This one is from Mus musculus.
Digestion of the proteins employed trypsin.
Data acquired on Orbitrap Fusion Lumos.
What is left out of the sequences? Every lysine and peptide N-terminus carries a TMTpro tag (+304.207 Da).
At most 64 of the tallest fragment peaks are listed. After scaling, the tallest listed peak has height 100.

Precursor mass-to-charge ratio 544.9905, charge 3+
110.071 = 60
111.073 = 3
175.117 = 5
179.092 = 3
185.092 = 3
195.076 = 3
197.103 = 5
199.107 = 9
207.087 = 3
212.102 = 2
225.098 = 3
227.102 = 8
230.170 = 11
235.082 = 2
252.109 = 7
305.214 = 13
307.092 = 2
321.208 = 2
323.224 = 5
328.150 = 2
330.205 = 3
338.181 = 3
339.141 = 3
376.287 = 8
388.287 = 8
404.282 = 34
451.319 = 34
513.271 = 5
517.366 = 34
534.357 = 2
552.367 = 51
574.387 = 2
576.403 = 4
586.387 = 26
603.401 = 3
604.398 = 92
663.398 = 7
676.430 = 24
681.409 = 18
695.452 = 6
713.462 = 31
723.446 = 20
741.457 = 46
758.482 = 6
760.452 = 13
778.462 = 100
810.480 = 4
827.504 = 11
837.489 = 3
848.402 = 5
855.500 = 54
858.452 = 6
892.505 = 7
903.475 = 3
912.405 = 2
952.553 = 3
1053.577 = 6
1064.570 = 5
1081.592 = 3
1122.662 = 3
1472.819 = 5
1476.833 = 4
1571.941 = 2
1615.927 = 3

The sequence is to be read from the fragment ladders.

For the precursor at m/z 544.9905 in charge state 3+, the neutral mass is 1631.950 Da.

With water plus a proton (19.018) as the starting point, the y ladder from the C-terminus reads:
y1 451.319: +432.301 = K(+304.21)
y2 552.367: +101.048 = T
y3 681.409: +129.042 = E
y4 778.462: +97.053 = P
y5 892.505: +114.043 = N
Between the last y ion and the whole peptide (MH+): 740.45 = a gap that this step does not resolve

We read the b series from the N-terminus, starting from a proton (1.007):
b1 404.282: +403.275 = V with the terminal +304.21
b2 517.366: +113.084 = L/I
b3 604.398: +87.032 = S
b4 741.457: +137.059 = H
b5 855.500: +114.043 = N
b6 952.553: +97.053 = P
b7 1081.592: +129.039 = E
Going from the last b ion to the whole peptide (MH+ minus water): 533.35 = a gap that fits K(+304.21) + T (order open)

The peptide comes out as VISHNPETK, calculated mass 1631.949 Da. The mass differences alone cannot distinguish L from I.

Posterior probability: 99%
Explained peaks: 778.462: y4+, 604.398: b3+, 110.071: imm(H), 855.500: b5+, 552.367: y2+, 741.457: b4+, 517.366: b2+, 404.282: b1+, 451.319: y1+, 713.462: a4+, 586.387: b3-H2O+, 723.446: b4-H2O+, 681.409: y3+, 760.452: y4-H2O+, 305.214: tag ion, 827.504: a5+, 199.107: int PE-CO, 227.102: int PE, 376.287: a1+, 252.109: int HN, 892.505: y5+, 663.398: y3-H2O+, 197.103: int SH-CO, 1064.570: b7-NH3+, 576.403: a3+, 225.098: int SH, 339.141: int SHN, 111.073: imm(H) iso1, 837.489: b5-H2O+, 1081.592: b7+, 338.181: int ISH, 207.087: int SH-H2O, 952.553: b6+, 534.357: y2-H2O+, 212.102: int NP, 328.150: int PET